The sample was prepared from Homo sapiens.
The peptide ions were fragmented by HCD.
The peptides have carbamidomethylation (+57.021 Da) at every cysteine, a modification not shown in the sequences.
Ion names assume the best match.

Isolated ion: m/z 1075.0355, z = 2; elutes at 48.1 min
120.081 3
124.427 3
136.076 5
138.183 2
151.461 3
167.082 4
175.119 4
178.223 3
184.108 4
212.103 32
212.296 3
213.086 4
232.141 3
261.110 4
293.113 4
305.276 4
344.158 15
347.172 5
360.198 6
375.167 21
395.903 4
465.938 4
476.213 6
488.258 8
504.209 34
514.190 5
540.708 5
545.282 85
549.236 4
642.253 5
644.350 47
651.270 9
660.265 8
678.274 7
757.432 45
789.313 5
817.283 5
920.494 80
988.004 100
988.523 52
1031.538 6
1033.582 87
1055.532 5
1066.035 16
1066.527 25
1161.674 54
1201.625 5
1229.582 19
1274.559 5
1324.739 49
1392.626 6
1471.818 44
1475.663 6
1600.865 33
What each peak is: 120.081 immonium F, 136.076 immonium Y, 175.119 y1, 184.108 int PN-CO, 212.103 int PN, 232.141 y2, 293.113 int YE, 360.198 y3, 375.167 int PNY, 488.258 y5, 504.209 int PNYE, 545.282 y6, 549.236 b5, 644.350 y7, 660.265 b6-H2O, 678.274 b6, 757.432 y8, 920.494 y9, 988.004 y17 2+, 1031.538 y18 2+, 1033.582 y10, 1066.035 precursor-H2O 2+, 1066.527 precursor-NH3 2+, 1161.674 y11, 1229.582 b10, 1324.739 y12, 1392.626 b11, 1471.818 y13, 1600.865 y14
Candidates:
1. SSPNYEFYKLYLVGGAQGR (99%)
Bond coverage: 15 of 18
Source protein: Ephrin-B3 (EFNB3, Q15768)
Residues: 72-90
Taxon: Homo sapiens
Neutral mass: 2148.056 Da
Order not shown by the fragments: P3-Y5, G15-A16